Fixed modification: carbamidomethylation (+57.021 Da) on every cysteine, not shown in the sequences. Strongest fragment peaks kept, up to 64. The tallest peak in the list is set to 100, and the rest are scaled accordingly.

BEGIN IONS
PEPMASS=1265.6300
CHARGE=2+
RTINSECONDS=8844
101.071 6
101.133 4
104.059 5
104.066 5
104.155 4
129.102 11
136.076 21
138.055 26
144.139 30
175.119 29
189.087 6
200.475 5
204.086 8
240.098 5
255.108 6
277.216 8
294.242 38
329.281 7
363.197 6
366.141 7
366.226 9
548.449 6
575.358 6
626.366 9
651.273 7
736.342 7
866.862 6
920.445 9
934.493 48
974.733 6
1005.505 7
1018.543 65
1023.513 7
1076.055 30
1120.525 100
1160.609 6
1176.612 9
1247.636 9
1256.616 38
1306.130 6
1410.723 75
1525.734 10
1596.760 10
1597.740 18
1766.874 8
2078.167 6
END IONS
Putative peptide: YSEDRIGLADYALESGGASVISTR (high)
Formula: C108H172N30O40
Theoretical neutral mass: 2529.2347 Da
Error: +4.2 ppm
Backbone bonds with an ion: 12 of 23
Taxon: Homo sapiens
Precursor neutral mass: 2529.245 Da
Residues whose order the peaks leave open: Y1-E3, G7-A9, L13-E14, S15-S19, V20-I21, S22-T23
Interpreted peaks:
1120.53 → b10
1410.72 → y14
1018.54 → y20^2
934.49 → y10
1256.62 → precursor-H2O^2
1076.06 → y21^2
175.12 → y1
136.08 → imm. Y
1596.76 → b14
1525.73 → y15
1247.64 → y13
1176.61 → y12
1766.87 → y18
1005.51 → b9
651.27 → b5
363.20 → y3
189.09 → int ST
575.36 → y5

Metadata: Taxonomy: Homo sapiens. Experimental condition: material: peripheral blood mononuclear cells; treatment: inflammatory stimulation plus dexamethasone; extract: nuclear proteins; method: Q Exactive LC-MS/MS. Digestion: trypsin. Tandem mass spectra were obtained by HCD.